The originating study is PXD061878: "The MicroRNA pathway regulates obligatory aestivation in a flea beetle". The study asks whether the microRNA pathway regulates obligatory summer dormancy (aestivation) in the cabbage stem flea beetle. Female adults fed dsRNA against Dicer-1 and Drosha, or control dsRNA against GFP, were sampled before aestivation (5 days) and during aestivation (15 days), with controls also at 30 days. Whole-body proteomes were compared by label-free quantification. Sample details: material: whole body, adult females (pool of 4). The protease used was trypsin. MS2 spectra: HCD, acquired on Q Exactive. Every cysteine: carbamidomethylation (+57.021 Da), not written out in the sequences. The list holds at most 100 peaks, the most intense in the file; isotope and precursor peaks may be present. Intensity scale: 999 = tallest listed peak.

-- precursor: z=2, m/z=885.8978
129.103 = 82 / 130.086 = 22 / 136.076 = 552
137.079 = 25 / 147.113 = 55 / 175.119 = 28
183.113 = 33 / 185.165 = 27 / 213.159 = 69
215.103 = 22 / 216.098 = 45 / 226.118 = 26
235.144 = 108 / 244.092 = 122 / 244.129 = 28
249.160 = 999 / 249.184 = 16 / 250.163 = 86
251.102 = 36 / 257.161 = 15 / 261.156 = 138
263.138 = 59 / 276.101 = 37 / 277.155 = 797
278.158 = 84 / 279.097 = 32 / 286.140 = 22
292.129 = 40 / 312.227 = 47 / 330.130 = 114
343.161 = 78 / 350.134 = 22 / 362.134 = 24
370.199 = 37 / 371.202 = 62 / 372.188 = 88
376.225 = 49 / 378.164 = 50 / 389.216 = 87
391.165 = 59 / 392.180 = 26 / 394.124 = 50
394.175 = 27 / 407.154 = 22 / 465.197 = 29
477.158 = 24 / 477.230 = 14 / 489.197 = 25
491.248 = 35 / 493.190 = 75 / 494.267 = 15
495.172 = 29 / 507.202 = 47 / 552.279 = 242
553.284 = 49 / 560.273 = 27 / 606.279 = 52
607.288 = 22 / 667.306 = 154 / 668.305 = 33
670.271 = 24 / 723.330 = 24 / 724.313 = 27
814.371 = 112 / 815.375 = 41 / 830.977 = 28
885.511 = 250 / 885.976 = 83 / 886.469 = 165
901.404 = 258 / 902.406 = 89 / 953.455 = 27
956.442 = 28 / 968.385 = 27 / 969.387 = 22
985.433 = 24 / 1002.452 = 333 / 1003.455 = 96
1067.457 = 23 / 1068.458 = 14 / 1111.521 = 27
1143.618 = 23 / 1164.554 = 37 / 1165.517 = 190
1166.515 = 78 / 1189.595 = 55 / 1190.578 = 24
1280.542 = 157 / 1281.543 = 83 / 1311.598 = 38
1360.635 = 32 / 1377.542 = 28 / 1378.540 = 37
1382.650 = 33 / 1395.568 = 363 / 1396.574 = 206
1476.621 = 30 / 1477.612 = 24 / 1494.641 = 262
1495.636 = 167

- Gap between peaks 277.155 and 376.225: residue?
  The separation is 99.070, consistent with valine (V) at residue mass 99.068.

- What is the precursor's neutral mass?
  (m/z − 1.00728) × 2 = 1769.781 Da.

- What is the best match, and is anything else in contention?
  LYVDDYTSFDYQNK - high, 99%

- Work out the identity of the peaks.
  129.103 [y1-H2O], 130.086 [y1-NH3], 136.076 [imm Y], 137.079 [imm Y isotope], 147.113 [y1], 215.103 [int. VD], 235.144 [int. YV-CO], 244.129 [y2-NH3], 249.160 [a2], 250.163 [a2 isotope], 251.102 [int. DY-CO], 261.156 [y2], 263.138 [int. YV], 277.155 [b2], 278.158 [b2 isotope], 279.097 [int. DY], 292.129 [int. YQ], 330.130 [int. VDD], 350.134 [int. SFD], 371.202 [y3-H2O], 372.188 [y3-NH3], 376.225 [b3], 378.164 [int. YVD], 389.216 [y3], 394.124 [int. DDY], 407.154 [int. DYQ], 491.248 [b4], 493.190 [int. YVDD], 495.172 [int. DDYT], 552.279 [y4], 553.284 [y4 isotope], 606.279 [b5], 667.306 [y5], 668.305 [y5 isotope], 814.371 [y6], 815.375 [y6 isotope], 901.404 [y7], 902.406 [y7 isotope], 985.433 [y8-NH3], 1002.452 [y8], 1003.455 [y8 isotope], 1165.517 [y9], 1166.515 [y9 isotope], 1280.542 [y10], 1281.543 [y10 isotope], 1378.540 [y11-NH3], 1395.568 [y11], 1396.574 [y11 isotope], 1476.621 [y12-H2O], 1477.612 [y12-H2O isotope], 1494.641 [y12], 1495.636 [y12 isotope]

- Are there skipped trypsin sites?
  No, none.

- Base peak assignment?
  Peak m/z 249.160 -> a2: the first 2 residues (LY), charge 1+, minus CO.

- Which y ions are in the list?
  y1, y2, y3, y4, y5, y6, y7, y8, y9, y10, y11 and y12.